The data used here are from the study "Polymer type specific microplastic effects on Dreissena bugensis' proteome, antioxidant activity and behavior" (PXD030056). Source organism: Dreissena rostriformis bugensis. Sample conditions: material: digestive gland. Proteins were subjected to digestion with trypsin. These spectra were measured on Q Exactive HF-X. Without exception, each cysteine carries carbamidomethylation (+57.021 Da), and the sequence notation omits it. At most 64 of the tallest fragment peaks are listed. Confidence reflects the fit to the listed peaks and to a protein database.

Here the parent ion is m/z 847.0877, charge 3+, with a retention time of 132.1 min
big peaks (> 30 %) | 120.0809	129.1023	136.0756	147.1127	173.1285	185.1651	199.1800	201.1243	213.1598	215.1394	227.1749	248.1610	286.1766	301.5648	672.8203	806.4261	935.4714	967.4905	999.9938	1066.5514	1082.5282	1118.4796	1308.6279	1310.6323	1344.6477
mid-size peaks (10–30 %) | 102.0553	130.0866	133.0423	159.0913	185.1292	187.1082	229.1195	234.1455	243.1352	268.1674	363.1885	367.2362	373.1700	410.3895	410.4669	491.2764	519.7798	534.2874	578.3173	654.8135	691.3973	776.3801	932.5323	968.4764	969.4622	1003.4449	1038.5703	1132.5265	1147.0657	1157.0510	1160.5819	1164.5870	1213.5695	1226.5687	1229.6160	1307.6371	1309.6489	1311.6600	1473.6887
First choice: ILDERPENVYDIFEDISKDTK
Confidence in the match: 99%
Modified residues: none
Calculated monoisotopic mass: 2538.2490 Da
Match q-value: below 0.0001
Precursor neutral mass: 2538.241 Da
Annotation: {"147.11": "y1", "248.16": "y2", "363.19": "y3", "491.28": "y4", "578.32": "y5", "691.40": "y6", "806.43": "y7", "935.47": "y8", "1082.53": "y9", "1310.63": "y11", "1473.69": "y12", "1157.05": "y19²⁺", "1213.57": "y20²⁺", "227.17": "b2", "967.49": "b8", "1066.55": "b9", "1229.62": "b10", "1344.65": "b11", "672.82": "b11²⁺", "129.10": "y1-H2O", "130.09": "y1-NH3", "199.18": "a2", "173.13": "internal-IS-CO", "201.12": "internal-IS", "229.12": "internal-LD", "102.06": "imm(E)", "120.08": "imm(F)", "136.08": "imm(Y)"}